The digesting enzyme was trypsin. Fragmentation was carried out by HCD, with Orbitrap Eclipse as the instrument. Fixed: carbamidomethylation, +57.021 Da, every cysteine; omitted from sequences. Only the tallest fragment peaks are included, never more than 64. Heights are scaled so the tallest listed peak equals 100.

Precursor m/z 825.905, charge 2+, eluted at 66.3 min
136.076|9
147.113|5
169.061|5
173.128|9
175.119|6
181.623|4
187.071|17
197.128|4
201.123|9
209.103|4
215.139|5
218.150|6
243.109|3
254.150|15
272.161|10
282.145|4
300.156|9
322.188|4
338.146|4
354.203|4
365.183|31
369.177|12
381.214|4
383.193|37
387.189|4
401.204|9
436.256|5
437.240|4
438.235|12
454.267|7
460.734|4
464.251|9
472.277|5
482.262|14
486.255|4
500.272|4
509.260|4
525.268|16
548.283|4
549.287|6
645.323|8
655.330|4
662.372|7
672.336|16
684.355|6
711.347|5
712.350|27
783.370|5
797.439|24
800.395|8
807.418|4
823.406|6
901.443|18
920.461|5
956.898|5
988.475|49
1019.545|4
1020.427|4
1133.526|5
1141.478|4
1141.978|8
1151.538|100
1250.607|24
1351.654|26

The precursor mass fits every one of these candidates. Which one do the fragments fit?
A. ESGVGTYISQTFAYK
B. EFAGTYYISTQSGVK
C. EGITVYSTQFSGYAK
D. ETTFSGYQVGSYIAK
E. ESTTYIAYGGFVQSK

C, peptide EGITVYSTQFSGYAK. Per candidate, the matched b and y ions number 2 for A, 2 for B, 16 for C, 2 for D and 1 for E.

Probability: 0.99
Fragment ions:
136.076  imm(Y)
147.113  y_1
169.061  b_2-H2O
187.071  b_2
197.128  internal-IT-H2O
201.123  y_2-NH3
215.139  internal-IT
218.150  y_2
272.161  a_3
282.145  b_3-H2O
300.156  b_3
381.214  y_3
383.193  b_4-H2O
401.204  b_4
438.235  y_4
472.277  a_5
482.262  b_5-H2O
500.272  b_5
525.268  y_5
645.323  b_6-H2O
672.336  y_6
783.370  y_7-NH3
800.395  y_7
901.443  y_8
988.475  y_9
1133.526  y_10-H2O
1151.538  y_10
1250.607  y_11
1351.654  y_12